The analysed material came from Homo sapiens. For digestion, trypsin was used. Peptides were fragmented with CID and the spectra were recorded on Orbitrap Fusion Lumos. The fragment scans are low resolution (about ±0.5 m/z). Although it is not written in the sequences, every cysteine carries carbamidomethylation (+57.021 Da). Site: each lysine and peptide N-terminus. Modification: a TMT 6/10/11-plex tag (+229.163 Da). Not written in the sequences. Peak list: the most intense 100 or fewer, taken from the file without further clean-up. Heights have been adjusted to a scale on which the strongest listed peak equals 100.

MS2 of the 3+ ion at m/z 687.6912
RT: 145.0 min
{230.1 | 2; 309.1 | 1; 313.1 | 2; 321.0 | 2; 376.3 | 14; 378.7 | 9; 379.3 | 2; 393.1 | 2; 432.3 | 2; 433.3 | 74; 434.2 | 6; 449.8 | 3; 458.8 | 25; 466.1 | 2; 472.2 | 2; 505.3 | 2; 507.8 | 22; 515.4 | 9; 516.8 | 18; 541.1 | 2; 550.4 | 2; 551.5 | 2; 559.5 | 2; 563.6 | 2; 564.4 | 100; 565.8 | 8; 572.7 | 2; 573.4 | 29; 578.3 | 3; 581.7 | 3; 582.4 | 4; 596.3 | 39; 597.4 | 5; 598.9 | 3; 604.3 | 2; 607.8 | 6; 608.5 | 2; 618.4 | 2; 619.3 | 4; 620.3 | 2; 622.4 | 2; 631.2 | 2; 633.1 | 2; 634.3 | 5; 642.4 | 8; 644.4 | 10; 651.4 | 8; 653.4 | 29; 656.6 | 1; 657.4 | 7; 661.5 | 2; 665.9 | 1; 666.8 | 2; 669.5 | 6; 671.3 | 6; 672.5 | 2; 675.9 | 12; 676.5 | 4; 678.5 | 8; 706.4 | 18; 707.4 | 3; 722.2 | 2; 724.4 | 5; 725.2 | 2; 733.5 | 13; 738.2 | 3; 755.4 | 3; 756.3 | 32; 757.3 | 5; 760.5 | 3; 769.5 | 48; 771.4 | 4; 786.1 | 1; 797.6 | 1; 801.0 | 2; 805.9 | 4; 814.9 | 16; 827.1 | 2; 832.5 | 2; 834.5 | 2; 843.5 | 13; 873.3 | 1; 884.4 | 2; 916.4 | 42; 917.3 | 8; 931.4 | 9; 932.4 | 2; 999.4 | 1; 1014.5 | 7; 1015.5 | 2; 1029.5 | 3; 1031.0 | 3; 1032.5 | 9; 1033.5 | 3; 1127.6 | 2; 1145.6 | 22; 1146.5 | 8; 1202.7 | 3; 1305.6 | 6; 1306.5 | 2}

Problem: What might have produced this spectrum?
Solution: LEFSPQTLCCYGK 99%

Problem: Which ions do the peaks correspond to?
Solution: 376.3 is y1 +K, 433.3 is y2 +G, 596.3 is y3 +Y, 756.3 is y4 +C, 378.7 is y4 2+, 916.4 is y5 +C, 458.8 is y5 2+, 1029.5 is y6 +L, 515.4 is y6 2+, 565.8 is y7 2+ +T, 678.5 is y9 2+ +PQ, 472.2 is b2 +LE, 619.3 is b3 +F, 706.4 is b4 +S, 931.4 is b6 +PQ, 466.1 is b6 2+, 1032.5 is b7 +T, 516.8 is b7 2+, 1145.6 is b8 +L, 573.4 is b8 2+, 1305.6 is b9 +C, 653.4 is b9 2+, 733.5 is b10 2+ +C, 814.9 is b11 2+ +Y, 843.5 is b12 2+ +G, 578.3 is y3-H2O, 1014.5 is b7-H2O, 507.8 is b7-H2O 2+, 564.4 is b8-H2O 2+, 644.4 is b9-H2O 2+, 724.4 is b10-H2O 2+, 805.9 is b11-H2O 2+, 834.5 is b12-H2O 2+, 434.2 is y2 isotope, 597.4 is y3 isotope, 620.3 is b3 isotope, 707.4 is b4 isotope, 757.3 is y4 isotope, 917.3 is y5 isotope, 932.4 is b6 isotope, 1033.5 is b7 isotope, 1146.5 is b8 isotope, 1306.5 is b9 isotope

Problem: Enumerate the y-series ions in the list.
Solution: y1, y2, y3, y4, y5, y6, y7 and y9.

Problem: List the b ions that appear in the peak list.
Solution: b2, b3, b4, b6, b7, b8, b9, b10, b11 and b12.

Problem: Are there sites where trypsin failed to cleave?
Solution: Count: 0.